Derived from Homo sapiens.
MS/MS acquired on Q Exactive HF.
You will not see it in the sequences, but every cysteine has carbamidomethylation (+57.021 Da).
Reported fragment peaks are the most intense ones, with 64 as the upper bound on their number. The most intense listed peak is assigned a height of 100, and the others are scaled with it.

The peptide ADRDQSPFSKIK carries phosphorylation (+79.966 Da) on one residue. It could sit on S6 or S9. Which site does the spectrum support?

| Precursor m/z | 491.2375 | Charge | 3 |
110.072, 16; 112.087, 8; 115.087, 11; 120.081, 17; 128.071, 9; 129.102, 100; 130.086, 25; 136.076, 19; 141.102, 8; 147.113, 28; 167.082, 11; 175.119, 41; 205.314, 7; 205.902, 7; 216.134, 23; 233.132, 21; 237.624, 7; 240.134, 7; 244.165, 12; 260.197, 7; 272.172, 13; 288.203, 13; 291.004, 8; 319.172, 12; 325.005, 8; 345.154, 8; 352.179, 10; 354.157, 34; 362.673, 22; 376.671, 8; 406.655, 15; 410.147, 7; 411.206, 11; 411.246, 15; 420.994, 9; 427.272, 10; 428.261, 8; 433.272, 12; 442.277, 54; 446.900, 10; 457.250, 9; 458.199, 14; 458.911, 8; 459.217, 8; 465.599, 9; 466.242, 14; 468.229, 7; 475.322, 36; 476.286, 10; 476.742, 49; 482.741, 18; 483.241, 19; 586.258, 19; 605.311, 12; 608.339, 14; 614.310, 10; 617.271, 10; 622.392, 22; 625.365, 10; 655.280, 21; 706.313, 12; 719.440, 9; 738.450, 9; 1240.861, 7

The site is S6: ADRDQS(ph)PFSKIK. For y(4) at 475.322, y(5) at 622.392 and y(6) at 719.440, S6 gives a match and placement on S9 gives none.

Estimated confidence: 99%
Annotation: immonium R-NH3 112.087, immonium F 120.081, y(1)-H2O 129.102, y(1)-NH3 130.086, y(1) 147.113, y(2) 260.197, b(7)-H3PO4^2 376.671, b(4) 458.199, y(4) 475.322, internal FSKI 476.286, b(5) 586.258, b(11)-H3PO4^2 614.310, y(5) 622.392, b(6)-H3PO4 655.280, y(6) 719.440